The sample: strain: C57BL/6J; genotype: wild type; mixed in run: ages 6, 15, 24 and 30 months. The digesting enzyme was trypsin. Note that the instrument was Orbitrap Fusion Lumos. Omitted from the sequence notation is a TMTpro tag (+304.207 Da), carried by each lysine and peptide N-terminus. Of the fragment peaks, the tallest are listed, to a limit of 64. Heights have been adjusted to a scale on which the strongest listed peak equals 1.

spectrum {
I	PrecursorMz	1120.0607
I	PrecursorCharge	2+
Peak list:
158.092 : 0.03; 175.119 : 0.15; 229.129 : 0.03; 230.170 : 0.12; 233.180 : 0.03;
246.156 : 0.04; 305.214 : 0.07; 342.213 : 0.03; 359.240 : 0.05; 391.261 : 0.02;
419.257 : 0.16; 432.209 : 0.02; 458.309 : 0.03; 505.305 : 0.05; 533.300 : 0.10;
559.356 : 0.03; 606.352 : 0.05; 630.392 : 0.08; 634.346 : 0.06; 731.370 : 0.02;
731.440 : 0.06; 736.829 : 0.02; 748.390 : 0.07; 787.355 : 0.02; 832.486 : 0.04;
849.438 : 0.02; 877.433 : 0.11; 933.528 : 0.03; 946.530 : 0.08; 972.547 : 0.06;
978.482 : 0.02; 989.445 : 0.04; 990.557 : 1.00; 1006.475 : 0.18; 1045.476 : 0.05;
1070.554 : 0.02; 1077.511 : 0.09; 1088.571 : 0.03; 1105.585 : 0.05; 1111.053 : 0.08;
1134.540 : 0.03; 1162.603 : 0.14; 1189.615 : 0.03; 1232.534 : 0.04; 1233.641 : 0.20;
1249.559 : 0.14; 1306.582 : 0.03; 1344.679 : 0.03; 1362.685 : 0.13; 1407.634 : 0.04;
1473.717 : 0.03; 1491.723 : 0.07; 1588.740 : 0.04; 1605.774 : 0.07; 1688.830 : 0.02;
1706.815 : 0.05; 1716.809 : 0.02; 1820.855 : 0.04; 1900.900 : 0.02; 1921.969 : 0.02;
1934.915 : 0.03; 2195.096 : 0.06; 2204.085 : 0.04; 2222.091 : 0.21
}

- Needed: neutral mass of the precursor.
  2238.107 Da, i.e. (m/z − 1.00728) × 2.

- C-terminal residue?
  Arginine (R).

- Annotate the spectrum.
  175.12,y1 +R
246.16,y2 +A
359.24,y3 +L
458.31,y4 +V
559.36,y5 +T
630.39,y6 +A
731.44,y7 +T
832.49,y8 +T
933.53,y9 +T
990.56,y10 +G
1105.59,y11 +D
1162.60,y12 +G
1233.64,y13 +A
1362.69,y14 +E
1491.72,y15 +E
1605.77,y16 +N
1706.82,y17 +T
1820.86,y18 +N
419.26,b1 +N
533.30,b2 +N
634.35,b3 +T
748.39,b4 +N
877.43,b5 +E
1006.48,b6 +E
1077.51,b7 +A
1134.54,b8 +G
1249.56,b9 +D
1306.58,b10 +G
1407.63,b11 +T
158.09,y1-NH3
229.13,y2-NH3
342.21,y3-NH3
972.55,y10-H2O
1344.68,y14-H2O
1473.72,y15-H2O
1588.74,y16-NH3
731.37,b4-NH3
989.45,b6-NH3
1232.53,b9-NH3
391.26,a1
505.31,a2
606.35,a3
849.44,a5
978.48,a6
1111.05,precursor-H2O++
305.21,intact tag

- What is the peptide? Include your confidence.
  {"NNTNEEAGDGTTTATVLAR": "99%"}

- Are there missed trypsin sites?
  No, none.

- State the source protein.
  60 kDa heat shock protein, mitochondrial (Hspd1, P63038), residues 103 to 121.

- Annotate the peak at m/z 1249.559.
  m/z 1249.559 is identified as b9, representing the first 9 residues (NNTNEEAGD), charge 1+.